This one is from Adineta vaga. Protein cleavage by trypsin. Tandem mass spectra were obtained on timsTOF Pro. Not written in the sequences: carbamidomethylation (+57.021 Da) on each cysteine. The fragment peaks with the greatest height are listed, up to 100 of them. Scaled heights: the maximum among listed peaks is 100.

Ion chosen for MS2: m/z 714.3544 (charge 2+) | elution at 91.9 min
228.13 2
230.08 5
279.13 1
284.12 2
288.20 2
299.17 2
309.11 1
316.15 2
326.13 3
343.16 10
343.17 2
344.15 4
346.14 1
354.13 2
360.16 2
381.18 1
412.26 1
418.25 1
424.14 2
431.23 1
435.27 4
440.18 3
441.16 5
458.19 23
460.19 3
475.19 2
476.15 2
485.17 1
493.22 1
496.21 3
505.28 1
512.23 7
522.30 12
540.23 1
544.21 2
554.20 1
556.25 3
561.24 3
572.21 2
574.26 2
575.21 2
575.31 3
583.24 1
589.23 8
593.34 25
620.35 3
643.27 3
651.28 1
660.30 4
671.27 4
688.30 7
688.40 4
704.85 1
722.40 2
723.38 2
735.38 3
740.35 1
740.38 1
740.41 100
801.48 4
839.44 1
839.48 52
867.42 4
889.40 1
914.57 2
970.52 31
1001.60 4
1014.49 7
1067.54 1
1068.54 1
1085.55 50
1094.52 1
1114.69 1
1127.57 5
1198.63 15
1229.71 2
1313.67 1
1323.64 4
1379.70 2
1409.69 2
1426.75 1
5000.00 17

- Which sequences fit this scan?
  NDLDMVFASFIR
ID confidence: 0.99

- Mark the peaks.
  230.08 [b(2)]; 288.20 [y(2)]; 326.13 [b(3)-NH3]; 343.16 [b(3)]; 344.15 [internal DLD]; 346.14 [internal DMV]; 360.16 [internal LDM]; 418.25 [y(3)-NH3]; 435.27 [y(3)]; 440.18 [b(4)-H2O]; 441.16 [b(4)-NH3]; 458.19 [b(4)]; 475.19 [internal DLDM]; 505.28 [y(4)-NH3]; 522.30 [y(4)]; 561.24 [a(5)]; 572.21 [b(5)-NH3]; 589.23 [b(5)]; 593.34 [y(5)]; 660.30 [a(6)]; 671.27 [b(6)-NH3]; 688.30 [b(6)]; 722.40 [y(6)-H2O]; 723.38 [y(6)-NH3]; 740.41 [y(6)]; 839.48 [y(7)]; 970.52 [y(8)]; 1067.54 [y(9)-H2O]; 1068.54 [y(9)-H2O+i]; 1085.55 [y(9)]; 1198.63 [y(10)]; 1313.67 [y(11)]
Likely co-fragmented peptide: NLALFMDAFLNR (2+), giving 228.13 [b(2)]; 299.17 [b(3)]; 412.26 [b(4)]; 620.35 [y(5)]; 735.38 [y(6)]